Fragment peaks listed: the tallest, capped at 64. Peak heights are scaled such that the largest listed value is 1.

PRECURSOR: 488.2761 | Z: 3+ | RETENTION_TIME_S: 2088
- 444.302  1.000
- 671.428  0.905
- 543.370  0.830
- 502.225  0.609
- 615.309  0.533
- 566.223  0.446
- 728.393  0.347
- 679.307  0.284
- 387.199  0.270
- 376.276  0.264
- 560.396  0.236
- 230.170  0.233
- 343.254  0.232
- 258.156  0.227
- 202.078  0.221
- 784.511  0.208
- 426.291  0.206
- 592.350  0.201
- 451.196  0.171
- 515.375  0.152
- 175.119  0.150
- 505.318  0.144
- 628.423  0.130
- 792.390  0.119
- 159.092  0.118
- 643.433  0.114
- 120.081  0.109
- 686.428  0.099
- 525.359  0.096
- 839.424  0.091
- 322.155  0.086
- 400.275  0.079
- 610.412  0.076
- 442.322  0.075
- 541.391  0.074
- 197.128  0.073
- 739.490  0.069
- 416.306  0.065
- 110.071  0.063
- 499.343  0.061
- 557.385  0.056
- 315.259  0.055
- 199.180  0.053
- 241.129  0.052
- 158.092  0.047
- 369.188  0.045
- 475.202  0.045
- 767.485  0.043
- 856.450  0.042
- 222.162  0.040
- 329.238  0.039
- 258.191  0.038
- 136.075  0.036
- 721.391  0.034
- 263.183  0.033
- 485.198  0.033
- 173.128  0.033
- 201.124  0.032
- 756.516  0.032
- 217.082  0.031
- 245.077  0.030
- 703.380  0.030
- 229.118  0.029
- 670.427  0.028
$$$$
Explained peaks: 175.119 [y1+ +R]; 322.155 [y2+ +M[+15.9949]]; 451.196 [y3+ +E]; 566.223 [y4+ +D]; 679.307 [y5+ +L]; 792.390 [y6+ +L]; 343.254 [b1+ +[+229.1629]-L]; 444.302 [b2+ +T]; 543.370 [b3+ +V]; 671.428 [b4+ +Q]; 784.511 [b5+ +L]; 158.092 [y1-NH3+]; 258.156 [y2-CH4SO+]; 387.199 [y3-CH4SO+]; 502.225 [y4-CH4SO+]; 615.309 [y5-CH4SO+]; 728.393 [y6-CH4SO+]; 856.450 [y7-CH4SO+]; 426.291 [b2-H2O+]; 525.359 [b3-H2O+]; 767.485 [b5-NH3+]; 315.259 [a1+]; 416.306 [a2+]; 515.375 [a3+]; 643.433 [a4+]; 756.516 [a5+]; 173.128 [internal TV-CO]; 201.124 [internal TV]; 217.082 [internal DE-CO]; 229.118 [internal LD]; 245.077 [internal DE]; 230.170 [tag ion]
Peptide matches:
- [+229.1629]-LTVQLLDEM[+15.9949]R (almost certain, 99%)
Chemical formula: C60[13C]4H112N15[15N]O20S | Theoretical neutral mass: 1461.8064 Da | Matched intensity: 74% | Bond coverage: 9 of 9 | Order taken from the database: none

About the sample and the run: The sample originates from Chryseobacterium sp. P567. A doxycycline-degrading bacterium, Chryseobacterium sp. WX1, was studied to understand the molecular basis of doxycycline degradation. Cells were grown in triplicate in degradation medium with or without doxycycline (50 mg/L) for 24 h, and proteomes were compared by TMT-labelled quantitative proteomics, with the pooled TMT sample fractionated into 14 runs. Sample conditions: strain: WX1; material: cells; time: 24 h; medium: doxycycline degradation medium. The proteins had been digested by trypsin. How were the spectra acquired? On Orbitrap Exploris 480, using HCD.